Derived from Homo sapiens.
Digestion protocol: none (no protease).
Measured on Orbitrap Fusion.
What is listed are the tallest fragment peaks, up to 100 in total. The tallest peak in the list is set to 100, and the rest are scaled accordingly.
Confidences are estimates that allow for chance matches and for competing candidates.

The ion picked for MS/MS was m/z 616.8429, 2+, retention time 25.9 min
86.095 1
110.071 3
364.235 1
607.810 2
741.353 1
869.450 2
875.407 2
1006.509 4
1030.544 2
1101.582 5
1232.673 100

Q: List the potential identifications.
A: LLHKASHENAI
Conf.: very high

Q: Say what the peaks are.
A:
86.095,immonium L/I
110.071,immonium H
364.235,b3
741.353,y7
869.450,y8
1006.509,y9
1030.544,b9
1101.582,b10
1232.673,parent

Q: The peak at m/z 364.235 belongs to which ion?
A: m/z 364.235 represents b3, namely the first 3 residues (LLH), charge 1+.